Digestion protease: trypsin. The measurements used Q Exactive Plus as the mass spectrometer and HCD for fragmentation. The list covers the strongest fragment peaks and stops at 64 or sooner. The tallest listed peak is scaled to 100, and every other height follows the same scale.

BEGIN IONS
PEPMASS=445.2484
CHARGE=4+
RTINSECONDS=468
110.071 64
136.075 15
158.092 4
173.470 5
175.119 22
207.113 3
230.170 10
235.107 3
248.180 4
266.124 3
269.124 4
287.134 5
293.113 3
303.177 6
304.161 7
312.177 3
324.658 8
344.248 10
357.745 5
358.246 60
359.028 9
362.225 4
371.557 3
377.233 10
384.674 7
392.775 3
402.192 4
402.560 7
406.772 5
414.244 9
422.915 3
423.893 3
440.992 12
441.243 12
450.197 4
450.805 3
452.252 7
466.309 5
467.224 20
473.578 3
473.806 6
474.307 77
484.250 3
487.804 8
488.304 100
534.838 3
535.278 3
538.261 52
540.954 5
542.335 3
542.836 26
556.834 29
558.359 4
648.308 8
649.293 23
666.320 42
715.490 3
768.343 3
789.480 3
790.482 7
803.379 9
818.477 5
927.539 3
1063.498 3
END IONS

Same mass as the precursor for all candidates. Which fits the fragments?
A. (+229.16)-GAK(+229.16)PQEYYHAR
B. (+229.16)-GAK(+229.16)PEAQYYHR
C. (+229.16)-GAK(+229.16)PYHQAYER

C
Matched b and y ion counts: 5 for A, 6 for B and 15 for C.

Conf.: 0.99
Fragment matches: 175.119 = y1; 304.161 = y2; 467.224 = y3; 538.261 = y4; 666.320 = y5; 803.379 = y6; 402.192 = y6(2+); 1063.498 = y8; 715.490 = b3; 358.246 = b3(2+); 406.772 = b4(2+); 488.304 = b5(2+); 556.834 = b6(2+); 371.557 = b6(3+); 414.244 = b7(3+); 158.092 = y1-17; 287.134 = y2-17; 450.197 = y3-17; 648.308 = y5-18; 649.293 = y5-17; 324.658 = y5-18(2+); 440.992 = prec-17(4+); 207.113 = internal-AY-28; 235.107 = internal-AY; 266.124 = internal-HQ; 293.113 = internal-YE; 110.071 = immonium H; 136.075 = immonium Y; 230.170 = cleaved tag; 441.243 = prec-17(4+) iso1